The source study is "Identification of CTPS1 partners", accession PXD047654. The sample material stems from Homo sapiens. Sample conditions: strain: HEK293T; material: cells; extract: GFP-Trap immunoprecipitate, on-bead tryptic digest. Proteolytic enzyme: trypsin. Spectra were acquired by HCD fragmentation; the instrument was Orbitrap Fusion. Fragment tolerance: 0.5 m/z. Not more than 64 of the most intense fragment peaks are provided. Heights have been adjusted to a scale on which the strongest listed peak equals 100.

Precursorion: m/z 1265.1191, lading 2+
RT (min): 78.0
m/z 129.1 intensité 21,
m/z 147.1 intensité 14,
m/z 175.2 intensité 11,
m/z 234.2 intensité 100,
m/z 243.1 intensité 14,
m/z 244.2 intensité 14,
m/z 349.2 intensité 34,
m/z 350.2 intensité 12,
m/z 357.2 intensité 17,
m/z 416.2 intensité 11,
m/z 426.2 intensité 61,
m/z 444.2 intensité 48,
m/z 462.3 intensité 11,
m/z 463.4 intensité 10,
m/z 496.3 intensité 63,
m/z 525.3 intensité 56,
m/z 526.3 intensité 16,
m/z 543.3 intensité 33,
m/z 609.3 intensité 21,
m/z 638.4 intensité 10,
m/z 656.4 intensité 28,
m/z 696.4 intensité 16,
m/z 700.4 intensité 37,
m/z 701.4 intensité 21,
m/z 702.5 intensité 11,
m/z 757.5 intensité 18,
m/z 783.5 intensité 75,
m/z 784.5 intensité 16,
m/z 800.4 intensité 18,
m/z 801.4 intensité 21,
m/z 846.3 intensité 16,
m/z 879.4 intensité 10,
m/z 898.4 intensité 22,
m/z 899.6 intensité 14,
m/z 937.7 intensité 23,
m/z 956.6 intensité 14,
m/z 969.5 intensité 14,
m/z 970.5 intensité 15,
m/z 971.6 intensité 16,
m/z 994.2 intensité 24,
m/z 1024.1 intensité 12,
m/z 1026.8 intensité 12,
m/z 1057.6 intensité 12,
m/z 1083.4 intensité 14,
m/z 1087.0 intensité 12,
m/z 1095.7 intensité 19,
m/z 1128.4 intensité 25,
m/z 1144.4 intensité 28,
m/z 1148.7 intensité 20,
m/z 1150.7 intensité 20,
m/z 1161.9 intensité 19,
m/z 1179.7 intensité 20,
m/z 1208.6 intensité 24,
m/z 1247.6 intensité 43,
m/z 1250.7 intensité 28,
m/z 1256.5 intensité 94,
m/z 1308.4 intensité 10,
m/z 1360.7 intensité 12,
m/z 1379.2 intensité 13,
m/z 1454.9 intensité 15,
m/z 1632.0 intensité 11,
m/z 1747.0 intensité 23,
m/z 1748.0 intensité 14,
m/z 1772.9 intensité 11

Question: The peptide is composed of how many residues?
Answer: Number of residues: 24.

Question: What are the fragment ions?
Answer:
- y(1)-H2O, 129.1
- y(1), 147.1
- y(2), 234.2
- b(2), 243.1
- y(3), 349.2
- y(3) M+1, 350.2
- b(3), 357.2
- a(4), 416.2
- b(4)-H2O, 426.2
- b(4), 444.2
- y(4), 496.3
- b(5)-H2O, 525.3
- b(5), 543.3
- y(5), 609.3
- b(6)-H2O, 638.4
- b(6), 656.4
- y(6), 696.4
- b(7), 757.5
- y(7), 783.5
- y(7) M+1, 784.5
- y(8), 898.4
- y(8) M+1, 899.6
- y(18)²⁺, 937.7
- y(9), 969.5
- y(19)²⁺, 994.2
- y(21)²⁺, 1087.0
- y(22)²⁺, 1144.4
- b(22)²⁺, 1148.7
- y(23)²⁺, 1208.6
- precursor-H2O²⁺, 1256.5
- b(13), 1360.7
- b(16), 1632.0
- b(17), 1747.0
- b(17) M+1, 1748.0
- y(17), 1772.9

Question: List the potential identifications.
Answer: (+42.01)-AENSVLTSTTGRTSLADSSIFDSK
Match confidence: 99%
Other contenders: nothing close

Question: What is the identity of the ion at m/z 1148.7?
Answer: At m/z 1148.7 the ion is b(22)²⁺, which denotes the first 22 residues (AENSVLTSTTGRTSLADSSIFD), charge 2+.